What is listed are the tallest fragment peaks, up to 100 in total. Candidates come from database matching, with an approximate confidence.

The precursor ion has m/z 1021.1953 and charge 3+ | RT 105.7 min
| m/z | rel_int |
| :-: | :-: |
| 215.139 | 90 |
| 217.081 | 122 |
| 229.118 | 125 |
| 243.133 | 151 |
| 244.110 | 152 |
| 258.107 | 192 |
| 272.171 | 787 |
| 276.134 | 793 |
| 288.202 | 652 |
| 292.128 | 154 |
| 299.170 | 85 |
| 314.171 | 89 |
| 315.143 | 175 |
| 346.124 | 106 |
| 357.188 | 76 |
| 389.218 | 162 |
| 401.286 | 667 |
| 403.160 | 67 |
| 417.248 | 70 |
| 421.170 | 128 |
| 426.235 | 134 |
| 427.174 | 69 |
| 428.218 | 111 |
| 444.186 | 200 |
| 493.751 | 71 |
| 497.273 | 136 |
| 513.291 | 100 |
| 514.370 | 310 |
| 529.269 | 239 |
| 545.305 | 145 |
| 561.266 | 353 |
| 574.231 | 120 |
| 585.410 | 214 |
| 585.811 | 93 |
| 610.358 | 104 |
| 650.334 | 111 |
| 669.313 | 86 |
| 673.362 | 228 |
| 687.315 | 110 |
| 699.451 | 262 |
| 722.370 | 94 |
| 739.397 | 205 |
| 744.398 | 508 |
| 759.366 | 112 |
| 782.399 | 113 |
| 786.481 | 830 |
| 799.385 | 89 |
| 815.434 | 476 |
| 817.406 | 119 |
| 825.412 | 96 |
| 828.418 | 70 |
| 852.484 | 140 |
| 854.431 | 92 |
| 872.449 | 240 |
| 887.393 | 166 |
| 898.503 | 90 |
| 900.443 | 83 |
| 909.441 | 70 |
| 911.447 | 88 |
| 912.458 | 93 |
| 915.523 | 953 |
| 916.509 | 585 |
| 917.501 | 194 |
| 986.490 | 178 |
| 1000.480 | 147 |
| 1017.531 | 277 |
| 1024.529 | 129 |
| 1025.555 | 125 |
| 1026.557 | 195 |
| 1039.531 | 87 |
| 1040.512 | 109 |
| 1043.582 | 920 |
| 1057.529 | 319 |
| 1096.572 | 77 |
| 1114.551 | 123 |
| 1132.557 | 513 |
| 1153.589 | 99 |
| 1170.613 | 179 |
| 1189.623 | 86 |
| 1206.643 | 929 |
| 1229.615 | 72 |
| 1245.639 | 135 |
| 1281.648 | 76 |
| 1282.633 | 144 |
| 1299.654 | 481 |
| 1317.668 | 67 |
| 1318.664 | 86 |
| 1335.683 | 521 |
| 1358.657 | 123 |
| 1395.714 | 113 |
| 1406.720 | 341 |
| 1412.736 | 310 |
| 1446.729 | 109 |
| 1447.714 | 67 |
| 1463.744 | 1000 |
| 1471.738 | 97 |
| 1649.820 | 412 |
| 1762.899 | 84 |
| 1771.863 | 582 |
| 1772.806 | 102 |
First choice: FQLGDPTLNALEIWGAEYQESNALLLR - 0.99
Matched intensity: 63% | Stretches of unproven order: F1-Q2, G4-D5, P6-T7, L26-R27
Identified fragments: y2 288.20 | y3 401.29 | y4 514.37 | y5 585.41 | y6 699.45 | y7 786.48 | y8 915.52 | y9 1043.58 | y10 1206.64 | y11 1335.68 | y12 1406.72 | y13 1463.74 | y14 1649.82 | y14²⁺ 825.41 | y15 1762.90 | b2 276.13 | b3 389.22 | b5 561.27 | b7 759.37 | b8 872.45 | b9 986.49 | b10 1057.53 | b11 1170.61 | b12 1299.65 | b13 1412.74 | y8-NH3 898.50 | y9-NH3 1026.56 | y9-H2O²⁺ 513.29 | y10-NH3 1189.62 | y11-H2O 1317.67 | y11-NH3 1318.66 | y13-NH3 1446.73 | b8-H2O 854.43 | b11-NH3 1153.59 | b12-H2O 1281.65 | b12-NH3 1282.63 | b13-NH3 1395.71 | TL internal 215.14 | ES internal 217.08 | LE internal 243.13 | QE internal 258.11 | YQ internal 292.13 | QLG internal 299.17 | ALE internal 314.17 | WGA internal 315.14 | IWG internal 357.19 | EYQ-H2O internal 403.16 | EYQ internal 421.17 | PTLN internal 426.24 | WGAE internal 444.19 | PTLNA internal 497.27 | PTLNAL internal 610.36

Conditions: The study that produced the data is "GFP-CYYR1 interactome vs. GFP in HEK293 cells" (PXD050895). Source organism: Homo sapiens. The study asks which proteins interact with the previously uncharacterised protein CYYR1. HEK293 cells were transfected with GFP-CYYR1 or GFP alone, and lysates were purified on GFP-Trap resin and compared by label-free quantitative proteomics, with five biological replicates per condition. The sample: strain: HEK293; material: cell lysate; extract: GFP-Trap affinity pull-down. Digestion protease: trypsin. Fragmentation by HCD; spectra measured on Q Exactive HF-X.